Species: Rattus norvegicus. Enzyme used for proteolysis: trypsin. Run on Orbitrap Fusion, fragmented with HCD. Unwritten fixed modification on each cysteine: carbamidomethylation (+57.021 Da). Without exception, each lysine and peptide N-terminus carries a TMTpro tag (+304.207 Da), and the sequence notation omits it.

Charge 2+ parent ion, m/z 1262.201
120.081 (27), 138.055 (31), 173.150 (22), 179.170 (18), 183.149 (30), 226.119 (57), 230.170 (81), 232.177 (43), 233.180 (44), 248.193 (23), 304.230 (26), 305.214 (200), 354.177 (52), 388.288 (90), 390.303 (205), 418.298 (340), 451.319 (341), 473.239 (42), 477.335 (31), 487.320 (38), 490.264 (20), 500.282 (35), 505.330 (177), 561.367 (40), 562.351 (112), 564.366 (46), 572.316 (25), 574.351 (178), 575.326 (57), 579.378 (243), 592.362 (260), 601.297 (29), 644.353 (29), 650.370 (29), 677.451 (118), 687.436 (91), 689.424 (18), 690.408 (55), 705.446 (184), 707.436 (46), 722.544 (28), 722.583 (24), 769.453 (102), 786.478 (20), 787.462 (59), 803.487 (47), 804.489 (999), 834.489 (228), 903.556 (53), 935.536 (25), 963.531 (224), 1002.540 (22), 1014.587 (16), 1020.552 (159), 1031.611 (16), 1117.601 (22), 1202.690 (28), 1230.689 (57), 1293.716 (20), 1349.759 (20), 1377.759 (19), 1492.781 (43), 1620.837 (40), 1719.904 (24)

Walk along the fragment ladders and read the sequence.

Converting the precursor at m/z 1262.201 (2+) to neutral mass gives 2522.387 Da.

y series, C-terminal residue first, counted from water plus a proton (19.018):
y1 451.319: +432.301 = K(+304.21)
y2 579.378: +128.059 = Q
y3 707.436: +128.058 = Q
y4 804.489: +97.053 = P
y5 903.556: +99.067 = V
y6 1031.611: +128.055 = Q
y8 1293.716: +262.105 = possibly D + F
Interval from the last y ion to the full peptide (MH+): 1229.68 = a gap, left open

b ladder from the N-terminus, baseline proton = 1.007:
b1 418.298: +417.291 = L/I with the terminal +304.21
b2 505.330: +87.032 = S
b3 592.362: +87.032 = S
b4 705.446: +113.084 = L/I
b5 834.489: +129.043 = E
b6 963.531: +129.042 = E
b7 1020.552: +57.021 = G
b8 1117.601: +97.049 = P
b9 1230.689: +113.088 = L/I
b10 1377.759: +147.070 = F
b11 1492.781: +115.022 = D
b12 1620.837: +128.056 = Q
b13 1719.904: +99.067 = V

The assignment is LSSIEEGPLFDQVPQQK, and calculation gives its mass as 2522.388 Da. Telling L from I takes more than these masses.

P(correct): 99%
Ion assignments: F immonium at 120.08; internal-PQ at 226.12; tag ion at 305.21; internal-PQQ at 354.18; a1 at 390.30; b1 at 418.30; y1 at 451.32; internal-PLFD at 473.24; a2 at 477.34; b2-H2O at 487.32; b2 at 505.33; y2-H2O at 561.37; y2-NH3 at 562.35; a3 at 564.37; b3-H2O at 574.35; y2 at 579.38; b3 at 592.36; internal-PLFDQ at 601.30; a4 at 677.45; b4-H2O at 687.44; y3-H2O at 689.42; y3-NH3 at 690.41; b4 at 705.45; y3 at 707.44; y4-H2O at 786.48; y4-NH3 at 787.46; y4 at 804.49; b5 at 834.49; y5 at 903.56; a6 at 935.54; b6 at 963.53; b7-H2O at 1002.54; y6-NH3 at 1014.59; b7 at 1020.55; y6 at 1031.61; b8 at 1117.60; a9 at 1202.69; b9 at 1230.69; y8 at 1293.72; a10 at 1349.76; b10 at 1377.76; b11 at 1492.78; b12 at 1620.84; b13 at 1719.90